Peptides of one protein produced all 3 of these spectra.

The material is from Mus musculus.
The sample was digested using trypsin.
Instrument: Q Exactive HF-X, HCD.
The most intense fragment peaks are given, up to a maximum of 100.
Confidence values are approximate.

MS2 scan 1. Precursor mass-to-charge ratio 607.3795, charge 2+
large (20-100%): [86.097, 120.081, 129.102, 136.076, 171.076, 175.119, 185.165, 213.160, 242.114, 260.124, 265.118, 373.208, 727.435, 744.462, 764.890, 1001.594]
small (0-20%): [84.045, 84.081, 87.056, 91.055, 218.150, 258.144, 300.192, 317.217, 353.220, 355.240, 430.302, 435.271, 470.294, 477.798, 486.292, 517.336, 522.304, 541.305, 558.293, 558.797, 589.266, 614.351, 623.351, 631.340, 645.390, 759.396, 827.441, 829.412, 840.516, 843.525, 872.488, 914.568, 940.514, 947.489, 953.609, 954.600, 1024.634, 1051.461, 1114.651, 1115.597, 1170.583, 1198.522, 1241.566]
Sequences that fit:
- VLSAVVQSLVAK - 99%
Marked peaks:
y2	218.15
y3	317.22
y4	430.30
y5	517.34
y6	645.39
y7	744.46
y8	843.53
y9	914.57
y10	1001.59
b2	213.16
b3	300.19
b5	470.29
y1-H2O	129.10
y7-NH3	727.44
b4-H2O	353.22
a2	185.17
internal-SAV	258.14
imm Q-NH3	84.05
imm K-NH3	84.08
imm L/I	86.10

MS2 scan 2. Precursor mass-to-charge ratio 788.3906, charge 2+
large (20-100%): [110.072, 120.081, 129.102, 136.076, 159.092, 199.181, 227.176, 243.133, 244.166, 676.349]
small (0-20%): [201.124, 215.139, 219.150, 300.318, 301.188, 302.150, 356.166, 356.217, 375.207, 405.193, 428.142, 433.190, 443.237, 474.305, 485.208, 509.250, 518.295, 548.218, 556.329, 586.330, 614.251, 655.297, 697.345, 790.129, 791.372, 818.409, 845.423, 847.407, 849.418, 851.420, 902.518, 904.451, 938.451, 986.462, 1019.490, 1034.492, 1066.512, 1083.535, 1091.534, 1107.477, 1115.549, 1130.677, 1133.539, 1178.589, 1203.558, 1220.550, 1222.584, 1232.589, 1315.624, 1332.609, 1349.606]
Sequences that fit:
- LLESNDLDPGFMPK - 99%
Marked peaks:
y2	244.17
y3	375.21
y6	676.35
y7	791.37
y8	904.45
y9	1019.49
y10	1133.54
y11	1220.55
y12	1349.61
b2	227.18
b3	356.22
b12	1332.61
y1-H2O	129.10
y11-NH3	1203.56
b6-NH3	655.30
a2	199.18
internal-LE-CO	215.14
internal-LE	243.13
internal-PGF	302.15
internal-PGFM	433.19
imm F	120.08

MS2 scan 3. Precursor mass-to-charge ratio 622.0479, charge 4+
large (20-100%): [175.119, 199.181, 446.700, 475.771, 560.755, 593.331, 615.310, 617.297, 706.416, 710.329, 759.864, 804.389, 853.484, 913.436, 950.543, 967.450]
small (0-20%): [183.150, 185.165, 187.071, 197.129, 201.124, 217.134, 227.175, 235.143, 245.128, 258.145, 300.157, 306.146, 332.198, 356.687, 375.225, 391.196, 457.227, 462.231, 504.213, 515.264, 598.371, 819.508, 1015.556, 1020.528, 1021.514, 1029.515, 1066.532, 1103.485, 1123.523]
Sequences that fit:
- KGEFVNEYVGELIDEEECRAR - 99%
Marked peaks:
y1	175.12
y7 2+	446.70
y8 2+	504.21
y9 2+	560.76
y10 2+	617.30
y12 2+	710.33
y13 2+	759.86
b4	462.23
b7	804.39
b8	967.45
y9-NH3	1103.49
internal-GEL	300.16
Another precursor seems to contribute: LSREEPSNPFLAFVEK (3+, m/z 621.66): b2 201.12, y3 375.23, y5 593.33, b5 615.31, y6 706.42, y7 853.48, b8 913.44

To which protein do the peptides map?
Histone-lysine N-methyltransferase, H3 lysine-36 specific (Nsd1, O88491).